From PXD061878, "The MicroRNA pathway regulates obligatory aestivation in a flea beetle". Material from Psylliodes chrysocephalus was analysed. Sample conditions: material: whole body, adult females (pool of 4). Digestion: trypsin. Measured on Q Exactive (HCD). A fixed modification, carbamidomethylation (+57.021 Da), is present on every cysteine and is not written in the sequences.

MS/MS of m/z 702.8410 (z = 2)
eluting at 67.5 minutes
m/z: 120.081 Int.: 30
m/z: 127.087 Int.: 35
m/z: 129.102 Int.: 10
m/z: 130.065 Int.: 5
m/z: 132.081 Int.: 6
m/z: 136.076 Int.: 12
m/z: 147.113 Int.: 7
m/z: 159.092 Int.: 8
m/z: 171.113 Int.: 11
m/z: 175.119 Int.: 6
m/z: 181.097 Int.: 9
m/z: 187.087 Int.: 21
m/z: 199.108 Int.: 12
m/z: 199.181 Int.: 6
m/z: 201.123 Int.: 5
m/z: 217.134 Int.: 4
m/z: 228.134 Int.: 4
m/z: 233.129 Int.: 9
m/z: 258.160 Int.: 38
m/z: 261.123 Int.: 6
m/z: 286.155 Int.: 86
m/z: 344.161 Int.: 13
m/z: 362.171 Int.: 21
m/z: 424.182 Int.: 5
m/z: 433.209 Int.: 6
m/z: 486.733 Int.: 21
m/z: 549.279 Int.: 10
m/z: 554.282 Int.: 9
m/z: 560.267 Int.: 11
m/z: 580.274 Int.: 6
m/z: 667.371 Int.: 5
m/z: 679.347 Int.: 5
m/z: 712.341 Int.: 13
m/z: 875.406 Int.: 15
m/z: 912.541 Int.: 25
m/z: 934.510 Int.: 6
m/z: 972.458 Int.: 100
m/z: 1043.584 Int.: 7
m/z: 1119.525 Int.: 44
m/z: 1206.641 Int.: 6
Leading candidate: VWFPYYWSTR
Certainty: secure
Formula: C72H89N15O15 | Mass error: +0.8 ppm | Bonds covered: 6 of 9 | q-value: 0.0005 | Protein: Uncharacterized protein (PSYICH_LOCUS9591, A0A9P0GGQ3) | Species: Psylliodes chrysocephalus
Peak assignments: 120.081 (imm(F)) | 136.076 (imm(Y)) | 159.092 (imm(W)) | 175.119 (y1) | 233.129 (int PY-CO) | 258.160 (a2) | 261.123 (int PY) | 286.155 (b2) | 486.733 (y7++) | 549.279 (y4) | 560.267 (y8++) | 712.341 (y5) | 875.406 (y6) | 972.458 (y7) | 1119.525 (y8)